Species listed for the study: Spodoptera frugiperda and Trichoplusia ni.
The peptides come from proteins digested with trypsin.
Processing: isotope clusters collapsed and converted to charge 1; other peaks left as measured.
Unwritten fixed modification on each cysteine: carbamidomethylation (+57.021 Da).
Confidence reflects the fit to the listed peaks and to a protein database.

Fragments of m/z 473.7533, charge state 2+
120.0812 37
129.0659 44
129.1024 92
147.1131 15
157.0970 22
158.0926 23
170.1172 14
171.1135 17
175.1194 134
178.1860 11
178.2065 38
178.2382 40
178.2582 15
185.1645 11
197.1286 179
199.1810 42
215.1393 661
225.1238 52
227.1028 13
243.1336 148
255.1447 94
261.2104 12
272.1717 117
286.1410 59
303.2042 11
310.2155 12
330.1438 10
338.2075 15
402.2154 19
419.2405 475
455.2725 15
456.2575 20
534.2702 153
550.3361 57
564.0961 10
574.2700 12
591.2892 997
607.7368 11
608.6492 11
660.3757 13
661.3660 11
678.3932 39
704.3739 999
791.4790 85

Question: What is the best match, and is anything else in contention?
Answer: EILGDFPR [confident]

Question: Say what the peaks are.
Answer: 120.0812: Imm-F; 158.0926: y1-NH3; 171.1135: internal LG; 175.1194: y1; 215.1393: a2; 225.1238: b2-H2O; 243.1336: b2; 255.1447: y2-NH3; 272.1717: y2; 286.1410: internal LGD; 338.2075: b3-H2O; 402.2154: y3-NH3; 419.2405: y3; 534.2702: y4; 591.2892: y5; 704.3739: y6

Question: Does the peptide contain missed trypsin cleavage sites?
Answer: Missed cleavages: none.

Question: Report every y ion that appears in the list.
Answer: y1, y2, y3, y4, y5 and y6.

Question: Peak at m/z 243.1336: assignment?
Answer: The m/z 243.1336 peak is b2, meaning the first 2 residues (EI), charge 1+.